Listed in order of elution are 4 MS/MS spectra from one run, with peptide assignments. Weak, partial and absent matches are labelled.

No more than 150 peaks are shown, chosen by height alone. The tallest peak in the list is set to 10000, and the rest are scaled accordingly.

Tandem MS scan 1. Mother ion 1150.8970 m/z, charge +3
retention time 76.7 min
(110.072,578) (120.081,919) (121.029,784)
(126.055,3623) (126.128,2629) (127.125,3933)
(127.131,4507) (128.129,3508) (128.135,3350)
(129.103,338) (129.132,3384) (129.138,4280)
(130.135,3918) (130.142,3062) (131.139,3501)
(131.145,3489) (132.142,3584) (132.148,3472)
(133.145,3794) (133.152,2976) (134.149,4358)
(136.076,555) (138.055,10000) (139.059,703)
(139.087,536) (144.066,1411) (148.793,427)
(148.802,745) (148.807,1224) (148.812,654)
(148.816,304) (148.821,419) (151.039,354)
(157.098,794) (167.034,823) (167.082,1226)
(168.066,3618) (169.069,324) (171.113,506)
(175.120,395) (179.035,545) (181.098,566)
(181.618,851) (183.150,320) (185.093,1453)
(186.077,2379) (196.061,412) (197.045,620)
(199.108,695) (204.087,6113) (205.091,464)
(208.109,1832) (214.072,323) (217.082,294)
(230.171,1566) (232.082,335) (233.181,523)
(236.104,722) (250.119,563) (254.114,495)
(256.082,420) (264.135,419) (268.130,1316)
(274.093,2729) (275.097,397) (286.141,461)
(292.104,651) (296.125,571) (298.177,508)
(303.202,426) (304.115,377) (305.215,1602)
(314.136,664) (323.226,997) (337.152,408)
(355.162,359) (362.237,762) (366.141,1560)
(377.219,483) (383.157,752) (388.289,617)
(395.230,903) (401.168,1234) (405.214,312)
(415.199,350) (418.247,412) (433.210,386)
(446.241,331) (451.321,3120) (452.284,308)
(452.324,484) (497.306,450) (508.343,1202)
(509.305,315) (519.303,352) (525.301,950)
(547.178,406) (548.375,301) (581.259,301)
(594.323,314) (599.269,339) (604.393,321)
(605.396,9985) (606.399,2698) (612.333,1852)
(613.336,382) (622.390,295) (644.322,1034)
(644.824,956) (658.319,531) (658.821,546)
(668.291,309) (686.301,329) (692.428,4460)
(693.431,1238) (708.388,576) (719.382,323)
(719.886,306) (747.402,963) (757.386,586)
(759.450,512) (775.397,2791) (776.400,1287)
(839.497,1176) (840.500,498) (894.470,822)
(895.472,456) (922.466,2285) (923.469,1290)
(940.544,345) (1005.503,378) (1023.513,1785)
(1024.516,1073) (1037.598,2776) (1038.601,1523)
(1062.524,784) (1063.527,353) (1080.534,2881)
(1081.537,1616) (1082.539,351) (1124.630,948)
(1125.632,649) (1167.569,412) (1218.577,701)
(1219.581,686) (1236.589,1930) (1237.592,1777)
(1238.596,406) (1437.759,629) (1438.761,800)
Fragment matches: immonium F (120.081); reporter ion (126.128); reporter ion (127.125); reporter ion (127.131); reporter ion (128.129); reporter ion (128.135); reporter ion (129.132); reporter ion (129.138); reporter ion (130.135); reporter ion (130.142); reporter ion (131.139); reporter ion (131.145); reporter ion (132.142); reporter ion (132.148); reporter ion (133.145); reporter ion (133.152); reporter ion (134.149); immonium Y (136.076); PST-H2O internal (268.130); PST internal (286.141); PSE-H2O internal (296.125); PLS internal (298.177); y3++ (303.202); SES internal (304.115); intact tag (305.215); PSE internal (314.136); b1 (362.237); PPLS internal (395.230); PSES internal (401.168); SPTF internal (433.210); y1 (451.321); y1 isotope (452.324); a2 (497.306); y2 (508.343); y7++ (519.303); b2 (525.301); b3-H2O (594.323); PSTPSE internal (599.269); y3 (605.396); y3 isotope (606.399); b3 (612.333); b3 isotope (613.336); y4 (692.428); y4 isotope (693.431); y11++ (719.382); y11++ isotope (719.886); a4 (747.402); b4-H2O (757.386); b4 (775.397); b4 isotope (776.400); y5 (839.497); y5 isotope (840.500); a5 (894.470); a5 isotope (895.472); b5 (922.466); b5 isotope (923.469); y6 (940.544); b6-H2O (1005.503); b6 (1023.513); b6 isotope (1024.516); y7 (1037.598); y7 isotope (1038.601); b7-H2O (1062.524); b7-H2O isotope (1063.527); b7 (1080.534); b7 isotope (1081.537); b7 2nd isotope (1082.539); y8 (1124.630); y8 isotope (1125.632); b8 (1167.569); b9-H3PO4 (1236.589); b9-H3PO4 isotope (1237.592); b9-H3PO4 2nd isotope (1238.596); y11 (1437.759); y11 isotope (1438.761)
First choice: (tmtpro)-GYSYFTGSS(ph)PPLSPSTPSESPTFSPGK(tmtpro)
Reliability: likely, 65%
Other possibilities: (tmtpro)-GYSYFTGSSPPLS(ph)PSTPSESPTFSPGK(tmtpro) [long shot, 20%]; (tmtpro)-GYSYFTGSSPPLSPST(ph)PSESPTFSPGK(tmtpro) [long shot, 5%]

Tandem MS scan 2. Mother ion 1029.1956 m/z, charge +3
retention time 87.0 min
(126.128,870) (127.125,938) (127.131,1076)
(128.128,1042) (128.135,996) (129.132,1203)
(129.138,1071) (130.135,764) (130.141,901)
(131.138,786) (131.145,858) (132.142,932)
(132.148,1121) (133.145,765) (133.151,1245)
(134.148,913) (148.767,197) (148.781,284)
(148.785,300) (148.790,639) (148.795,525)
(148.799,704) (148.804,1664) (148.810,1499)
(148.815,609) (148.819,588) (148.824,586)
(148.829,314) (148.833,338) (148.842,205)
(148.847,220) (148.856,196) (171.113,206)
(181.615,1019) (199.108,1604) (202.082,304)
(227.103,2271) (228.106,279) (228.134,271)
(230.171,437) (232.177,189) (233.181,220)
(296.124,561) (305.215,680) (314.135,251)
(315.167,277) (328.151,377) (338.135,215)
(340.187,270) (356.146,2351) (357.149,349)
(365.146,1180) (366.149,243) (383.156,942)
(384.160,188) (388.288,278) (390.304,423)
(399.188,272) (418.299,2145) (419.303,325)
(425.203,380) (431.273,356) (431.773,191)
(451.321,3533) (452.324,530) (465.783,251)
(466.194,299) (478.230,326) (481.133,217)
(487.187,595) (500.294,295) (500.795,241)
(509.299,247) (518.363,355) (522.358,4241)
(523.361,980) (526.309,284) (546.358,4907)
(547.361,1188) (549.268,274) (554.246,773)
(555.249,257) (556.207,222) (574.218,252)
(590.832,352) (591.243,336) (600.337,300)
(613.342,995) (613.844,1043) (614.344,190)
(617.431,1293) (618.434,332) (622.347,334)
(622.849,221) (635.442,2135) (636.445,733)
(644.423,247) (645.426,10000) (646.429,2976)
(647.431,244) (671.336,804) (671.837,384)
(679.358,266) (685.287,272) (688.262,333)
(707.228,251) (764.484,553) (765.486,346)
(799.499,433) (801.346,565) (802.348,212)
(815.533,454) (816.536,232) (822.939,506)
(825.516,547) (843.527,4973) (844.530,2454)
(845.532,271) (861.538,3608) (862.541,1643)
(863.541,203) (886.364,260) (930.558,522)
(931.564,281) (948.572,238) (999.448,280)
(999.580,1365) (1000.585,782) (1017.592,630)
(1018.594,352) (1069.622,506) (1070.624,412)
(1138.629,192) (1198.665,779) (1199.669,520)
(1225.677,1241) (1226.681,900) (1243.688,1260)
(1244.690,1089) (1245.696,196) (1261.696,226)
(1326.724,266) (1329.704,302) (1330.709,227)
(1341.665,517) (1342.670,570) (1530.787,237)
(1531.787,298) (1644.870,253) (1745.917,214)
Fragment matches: reporter ion (126.128); reporter ion (127.125); reporter ion (127.131); reporter ion (128.128); reporter ion (128.135); reporter ion (129.132); reporter ion (129.138); reporter ion (130.135); reporter ion (130.141); reporter ion (131.138); reporter ion (131.145); reporter ion (132.142); reporter ion (132.148); reporter ion (133.145); reporter ion (133.151); reporter ion (134.148); PT-CO internal (171.113); PT internal (199.108); SN internal (202.082); PE internal (227.103); PE internal isotope (228.106); QV internal (228.134); PES-H2O internal (296.124); intact tag (305.215); PES internal (314.135); SNL internal (315.167); TPE internal (328.151); PEE-H2O internal (338.135); PEL internal (340.187); PEE internal (356.146); PEE internal isotope (357.149); a1 (390.304); b1 (418.299); b1 isotope (419.303); PTPE internal (425.203); y5++ (431.273); y5++ isotope (431.773); y1 (451.321); y1 isotope (452.324); y6-H3PO4++ (465.783); PESS(ph) internal (481.133); PEEM internal (487.187); y7-H3PO4++ (509.299); a2 (518.363); y2 (522.358); y2 isotope (523.361); b2 (546.358); b2 isotope (547.361); PTPEE internal (554.246); PTPEE internal isotope (555.249); PEEMS internal (574.218); a3 (617.431); a3 isotope (618.434); y9-H3PO4++ (622.347); y9-H3PO4++ isotope (622.849); y3 (635.442); y3 isotope (636.445); b3 (645.426); b3 isotope (646.429); b3 2nd isotope (647.431); y9++ (671.336); y9++ isotope (671.837); PTPEEM internal (685.287); PEEMSN internal (688.262); PESS(ph)PE internal (707.228); y4 (764.484); y4 isotope (765.486); a5 (815.533); a5 isotope (816.536); b5-H2O (825.516); b5 (843.527); b5 isotope (844.530); b5 2nd isotope (845.532); y5 (861.538); y5 isotope (862.541); y5 2nd isotope (863.541); y6-H3PO4 (930.558); y6-H3PO4 isotope (931.564); y7-H3PO4 (1017.592); y7-H3PO4 isotope (1018.594); b7 (1069.622); b7 isotope (1070.624); b8 (1198.665); b8 isotope (1199.669); y9-H3PO4 (1243.688); y9-H3PO4 isotope (1244.690); y9-H3PO4 2nd isotope (1245.696); b9 (1329.704); b9 isotope (1330.709); y9 (1341.665); y9 isotope (1342.670); b11 (1530.787); b11 isotope (1531.787)
First choice: (tmtpro)-LQVPTPEEMSNLTPESS(ph)PELAK(tmtpro)
Reliability: very likely, 85%
Other possibilities: (tmtpro)-LQVPTPEEMSNLTPES(ph)SPELAK(tmtpro) [long shot, 15%]
Intensity explained: 77%

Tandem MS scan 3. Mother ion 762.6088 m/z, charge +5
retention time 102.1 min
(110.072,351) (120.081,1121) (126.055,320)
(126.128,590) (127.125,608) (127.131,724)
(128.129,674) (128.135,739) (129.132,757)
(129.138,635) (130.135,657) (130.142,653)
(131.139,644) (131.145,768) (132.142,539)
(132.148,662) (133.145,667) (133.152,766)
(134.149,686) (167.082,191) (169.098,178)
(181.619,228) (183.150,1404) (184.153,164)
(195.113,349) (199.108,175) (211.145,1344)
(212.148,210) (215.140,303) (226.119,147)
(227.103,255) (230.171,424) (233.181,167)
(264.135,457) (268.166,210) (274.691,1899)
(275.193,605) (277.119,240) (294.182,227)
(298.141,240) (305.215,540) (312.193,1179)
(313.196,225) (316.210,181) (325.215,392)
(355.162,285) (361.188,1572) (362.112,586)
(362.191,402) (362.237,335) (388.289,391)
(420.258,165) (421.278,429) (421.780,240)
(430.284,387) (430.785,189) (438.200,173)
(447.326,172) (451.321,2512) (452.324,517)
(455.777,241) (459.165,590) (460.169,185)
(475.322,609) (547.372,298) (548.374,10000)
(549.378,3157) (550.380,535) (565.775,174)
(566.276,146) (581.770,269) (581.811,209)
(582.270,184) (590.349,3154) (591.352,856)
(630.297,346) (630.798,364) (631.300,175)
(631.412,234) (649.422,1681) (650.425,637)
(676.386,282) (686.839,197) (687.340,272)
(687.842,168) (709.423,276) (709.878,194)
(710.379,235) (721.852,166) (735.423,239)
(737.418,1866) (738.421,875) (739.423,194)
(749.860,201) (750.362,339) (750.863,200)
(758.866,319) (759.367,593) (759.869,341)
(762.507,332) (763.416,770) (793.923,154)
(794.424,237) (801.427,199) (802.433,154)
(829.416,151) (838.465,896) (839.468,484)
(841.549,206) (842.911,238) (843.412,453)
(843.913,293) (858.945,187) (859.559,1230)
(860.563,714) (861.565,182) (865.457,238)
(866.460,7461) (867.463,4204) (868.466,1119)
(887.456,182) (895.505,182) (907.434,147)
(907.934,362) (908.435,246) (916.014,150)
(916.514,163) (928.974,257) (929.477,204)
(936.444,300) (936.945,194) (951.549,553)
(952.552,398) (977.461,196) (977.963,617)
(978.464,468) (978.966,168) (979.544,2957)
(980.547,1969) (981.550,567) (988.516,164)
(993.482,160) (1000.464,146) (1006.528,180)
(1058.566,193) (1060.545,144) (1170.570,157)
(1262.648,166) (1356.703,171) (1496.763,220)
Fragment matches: immonium H (110.072); immonium F (120.081); reporter ion (126.128); reporter ion (127.125); reporter ion (127.131); reporter ion (128.129); reporter ion (128.135); reporter ion (129.132); reporter ion (129.138); reporter ion (130.135); reporter ion (130.142); reporter ion (131.139); reporter ion (131.145); reporter ion (132.142); reporter ion (132.148); reporter ion (133.145); reporter ion (133.152); reporter ion (134.149); PA internal (169.098); IP-CO internal (183.150); IP-CO internal isotope (184.153); PP internal (195.113); TP internal (199.108); IP internal (211.145); IP internal isotope (212.148); LT internal (215.140); GPA internal (226.119); y2++ (274.691); y2++ isotope (275.193); FE internal (277.119); PLT-H2O internal (294.182); PAE internal (298.141); intact tag (305.215); PLT internal (312.193); PLT internal isotope (313.196); y3-H2O++ (316.210); y3++ (325.215); GPAE internal (355.162); b1 (362.237); y5-H2O++ (421.278); y5-H2O++ isotope (421.780); y5++ (430.284); y5++ isotope (430.785); a2 (447.326); y1 (451.321); y1 isotope (452.324); b2 (475.322); y2 (548.374); y2 isotope (549.378); y2 2nd isotope (550.380); b3 (590.349); b3 isotope (591.352); y3-H2O (631.412); y3 (649.422); y3 isotope (650.425); a4 (709.423); b4 (737.418); b4 isotope (738.421); b4 2nd isotope (739.423); a5 (838.465); a5 isotope (839.468); y5-H2O (841.549); y5 (859.559); y5 isotope (860.563); y5 2nd isotope (861.565); b5 (866.460); b5 isotope (867.463); b5 2nd isotope (868.466); a6 (951.549); a6 isotope (952.552); b6 (979.544); b6 isotope (980.547); b6 2nd isotope (981.550)
First choice: (tmtpro)-GLDFEIPPPSPPLNLHELSGPAEGT(ph)PLTPK(tmtpro)
Reliability: toss-up, 40%
Other possibilities: (tmtpro)-GLDFEIPPPS(ph)PPLNLHELSGPAEGTPLTPK(tmtpro) [long shot, 35%]; (tmtpro)-GLDFEIPPPSPPLNLHELS(ph)GPAEGTPLTPK(tmtpro) [long shot, 15%]

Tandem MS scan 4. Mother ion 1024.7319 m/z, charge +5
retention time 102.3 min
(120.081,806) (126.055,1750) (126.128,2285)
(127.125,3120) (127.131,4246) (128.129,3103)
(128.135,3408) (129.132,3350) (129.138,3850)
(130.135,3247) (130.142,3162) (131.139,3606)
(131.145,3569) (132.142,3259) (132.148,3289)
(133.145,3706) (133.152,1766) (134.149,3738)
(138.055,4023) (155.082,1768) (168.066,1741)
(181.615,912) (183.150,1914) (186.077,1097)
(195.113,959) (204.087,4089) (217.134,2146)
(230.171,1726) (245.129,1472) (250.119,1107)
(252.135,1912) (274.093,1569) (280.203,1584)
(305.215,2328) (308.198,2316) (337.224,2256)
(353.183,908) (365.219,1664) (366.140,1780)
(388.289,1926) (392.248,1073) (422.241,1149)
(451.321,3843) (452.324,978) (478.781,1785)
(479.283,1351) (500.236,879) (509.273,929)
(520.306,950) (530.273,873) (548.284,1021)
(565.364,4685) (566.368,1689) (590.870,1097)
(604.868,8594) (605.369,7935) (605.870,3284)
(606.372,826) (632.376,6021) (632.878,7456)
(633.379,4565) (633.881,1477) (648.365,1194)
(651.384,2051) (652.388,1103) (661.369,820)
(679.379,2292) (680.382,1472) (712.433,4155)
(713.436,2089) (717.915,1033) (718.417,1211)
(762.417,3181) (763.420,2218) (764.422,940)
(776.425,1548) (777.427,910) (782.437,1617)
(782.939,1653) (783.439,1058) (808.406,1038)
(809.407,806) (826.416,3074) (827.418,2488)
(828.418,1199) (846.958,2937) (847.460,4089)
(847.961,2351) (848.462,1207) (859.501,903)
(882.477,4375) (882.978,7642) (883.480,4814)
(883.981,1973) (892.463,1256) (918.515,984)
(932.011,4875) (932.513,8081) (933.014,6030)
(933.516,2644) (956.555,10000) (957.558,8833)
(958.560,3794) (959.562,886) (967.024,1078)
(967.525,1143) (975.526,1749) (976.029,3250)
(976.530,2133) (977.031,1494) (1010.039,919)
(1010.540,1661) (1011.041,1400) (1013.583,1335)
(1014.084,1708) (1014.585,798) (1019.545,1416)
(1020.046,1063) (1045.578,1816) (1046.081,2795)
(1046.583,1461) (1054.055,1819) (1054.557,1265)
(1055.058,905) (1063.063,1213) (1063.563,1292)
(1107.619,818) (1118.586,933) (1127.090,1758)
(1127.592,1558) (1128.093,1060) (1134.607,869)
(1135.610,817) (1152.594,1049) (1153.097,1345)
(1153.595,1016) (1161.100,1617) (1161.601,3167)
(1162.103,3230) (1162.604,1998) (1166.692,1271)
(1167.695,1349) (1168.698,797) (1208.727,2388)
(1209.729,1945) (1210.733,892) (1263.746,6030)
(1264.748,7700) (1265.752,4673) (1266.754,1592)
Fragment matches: immonium F (120.081); reporter ion (126.128); reporter ion (127.125); reporter ion (127.131); reporter ion (128.129); reporter ion (128.135); reporter ion (129.132); reporter ion (129.138); reporter ion (130.135); reporter ion (130.142); reporter ion (131.139); reporter ion (131.145); reporter ion (132.142); reporter ion (132.148); reporter ion (133.145); reporter ion (133.152); reporter ion (134.149); PGP internal (252.135); intact tag (305.215); PPL internal (308.198); IPGP internal (365.219); b1 (392.248); PGPLG internal (422.241); y1 (451.321); y1 isotope (452.324); y5++ (478.781); y5++ isotope (479.283); PTATE internal (500.236); PGPLGS internal (509.273); b2 (520.306); y2 (565.364); y2 isotope (566.368); b5++ (604.868); b5++ isotope (605.369); b5++ 2nd isotope (605.870); b5++ 3rd isotope (606.372); y8++ (632.376); y8++ isotope (632.878); y8++ 2nd isotope (633.379); y8++ 3rd isotope (633.881); b3 (648.365); y3 (712.433); y3 isotope (713.436); b7++ (717.915); b7++ isotope (718.417); b4 (776.425); b4 isotope (777.427); b8++ (782.437); b8++ isotope (782.939); b8++ 2nd isotope (783.439); b9++ (846.958); b9++ isotope (847.460); b9++ 2nd isotope (847.961); b9++ 3rd isotope (848.462); y4 (859.501); b10++ (882.477); b10++ isotope (882.978); b10++ 2nd isotope (883.480); b10++ 3rd isotope (883.981); b11++ (932.011); b11++ isotope (932.513); b11++ 2nd isotope (933.014); b11++ 3rd isotope (933.516); y5 (956.555); y5 isotope (957.558); y5 2nd isotope (958.560); y5 3rd isotope (959.562); b12++ (975.526); b12++ isotope (976.029); b12++ 2nd isotope (976.530); b12++ 3rd isotope (977.031); b13-H2O++ (1010.039); b13-NH3++ (1010.540); b13-NH3++ isotope (1011.041); b14-NH3++ (1054.055); b14-NH3++ isotope (1054.557); b14-NH3++ 2nd isotope (1055.058); b16-H3PO4++ (1161.100); b16-H3PO4++ isotope (1161.601); b16-H3PO4++ 2nd isotope (1162.103); b16-H3PO4++ 3rd isotope (1162.604); y7 (1166.692); y7 isotope (1167.695); y7 2nd isotope (1168.698); b5 (1208.727); b5 isotope (1209.729); b5 2nd isotope (1210.733); y8 (1263.746); y8 isotope (1264.748); y8 2nd isotope (1265.752); y8 3rd isotope (1266.754)
First choice: (tmtpro)-SQQQK(tmtpro)PEEEAVSSSQS(ph)PTATEIPGPLGSGLM(ox)PPLPFFNK(tmtpro)
Reliability: likely, 70%
Other possibilities: (tmtpro)-SQQQK(tmtpro)PEEEAVSS(ph)SQSPTATEIPGPLGSGLM(ox)PPLPFFNK(tmtpro) [long shot, 10%]; (tmtpro)-SQQQK(tmtpro)PEEEAVSSS(ph)QSPTATEIPGPLGSGLM(ox)PPLPFFNK(tmtpro) [long shot, 5%]

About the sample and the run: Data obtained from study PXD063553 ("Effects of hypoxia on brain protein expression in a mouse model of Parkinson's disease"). The material is from Mus musculus. Recorded for this sample: strain: C57BL/6J; material: substantia nigra; extract: phosphopeptide enrichment (Fe-NTA); method: TMTpro multiplex, Orbitrap LC-MS/MS; mixed conditions: alpha-synuclein monomer or preformed fibril injection, normoxia (21% oxygen) or hypoxia (11% oxygen). The digest was prepared with trypsin. MS/MS fragmentation: HCD.